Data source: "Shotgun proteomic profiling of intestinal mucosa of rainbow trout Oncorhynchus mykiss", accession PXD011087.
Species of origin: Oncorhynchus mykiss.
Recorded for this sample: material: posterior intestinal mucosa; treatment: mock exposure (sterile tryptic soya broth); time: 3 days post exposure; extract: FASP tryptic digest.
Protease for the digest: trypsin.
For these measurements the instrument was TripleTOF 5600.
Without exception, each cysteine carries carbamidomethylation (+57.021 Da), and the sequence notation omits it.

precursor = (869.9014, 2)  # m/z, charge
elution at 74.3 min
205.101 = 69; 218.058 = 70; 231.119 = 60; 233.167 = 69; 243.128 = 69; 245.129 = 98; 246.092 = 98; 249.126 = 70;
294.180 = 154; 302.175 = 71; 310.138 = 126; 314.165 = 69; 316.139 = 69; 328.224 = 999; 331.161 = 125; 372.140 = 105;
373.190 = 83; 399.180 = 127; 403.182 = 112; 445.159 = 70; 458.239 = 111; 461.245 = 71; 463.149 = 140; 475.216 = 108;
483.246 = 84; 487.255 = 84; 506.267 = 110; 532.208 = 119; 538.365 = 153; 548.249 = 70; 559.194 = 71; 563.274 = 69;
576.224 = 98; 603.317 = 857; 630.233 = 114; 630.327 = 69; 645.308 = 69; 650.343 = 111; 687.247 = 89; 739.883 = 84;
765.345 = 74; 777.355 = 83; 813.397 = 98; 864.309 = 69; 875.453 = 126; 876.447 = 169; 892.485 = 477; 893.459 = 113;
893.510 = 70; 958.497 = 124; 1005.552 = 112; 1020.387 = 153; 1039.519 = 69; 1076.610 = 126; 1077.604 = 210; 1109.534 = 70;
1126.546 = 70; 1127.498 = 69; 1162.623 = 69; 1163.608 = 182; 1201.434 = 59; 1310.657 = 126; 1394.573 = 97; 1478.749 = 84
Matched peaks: 246.092 is b2, 328.224 is y3, 461.245 is internal-SYPL, 463.149 is b4, 538.365 is y5, 559.194 is b5-NH3, 576.224 is b5, 630.233 is b6-NH3, 687.247 is b7-NH3, 864.309 is b8, 1020.387 is b10-H2O, 1201.434 is b11, 1394.573 is b13-NH3
Plausible peptides:
1) NMCGLAGCSSYPLPVL (90%)
Modifications: only the fixed ones; Chemical formula: C74H119N19O23S3; Monoisotopic mass: 1737.7888 Da; Mass error: -0.3 ppm; Backbone bonds with an ion: 6 of 15; Protein: Pro-cathepsin H (ctsh, A0A060YPS5); Location: 313-328; Precursor neutral mass: 1737.788 Da